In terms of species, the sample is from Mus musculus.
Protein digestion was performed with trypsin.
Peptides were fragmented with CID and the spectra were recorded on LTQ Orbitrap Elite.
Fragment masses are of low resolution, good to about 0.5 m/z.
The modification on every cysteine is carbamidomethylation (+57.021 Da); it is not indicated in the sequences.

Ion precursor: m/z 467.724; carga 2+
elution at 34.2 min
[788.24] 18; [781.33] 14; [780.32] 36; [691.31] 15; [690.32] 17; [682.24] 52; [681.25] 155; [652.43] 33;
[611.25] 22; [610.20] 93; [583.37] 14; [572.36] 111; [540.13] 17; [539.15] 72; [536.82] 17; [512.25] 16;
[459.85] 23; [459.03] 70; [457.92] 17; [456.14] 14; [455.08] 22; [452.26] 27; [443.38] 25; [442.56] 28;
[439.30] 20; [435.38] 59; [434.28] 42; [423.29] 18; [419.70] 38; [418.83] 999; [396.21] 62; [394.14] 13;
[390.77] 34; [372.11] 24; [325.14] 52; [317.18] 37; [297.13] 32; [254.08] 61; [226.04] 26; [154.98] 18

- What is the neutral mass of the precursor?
  933.433 Da, obtained as 2 × (m/z − 1.00728).

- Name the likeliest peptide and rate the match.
  GPVAAS(ph)PQK - 99%

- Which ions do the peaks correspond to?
    226.04 a3
  254.08 b3
  325.14 b4
  372.11 y3
  396.21 b5
  418.83 prec-H3PO4^2
  512.25 y5-H3PO4
  539.15 y4
  540.13 y4 M+1
  583.37 y6-H3PO4
  610.20 y5
  611.25 y5 M+1
  681.25 y6
  690.32 b8-H3PO4
  780.32 y7
  781.33 y7 M+1

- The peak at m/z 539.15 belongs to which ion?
  m/z 539.15 is assigned as y4, that is, the last 4 residues (SPQK), charge 1+.

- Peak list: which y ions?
  y3, y4, y5, y6 and y7.

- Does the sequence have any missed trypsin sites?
  No missed sites.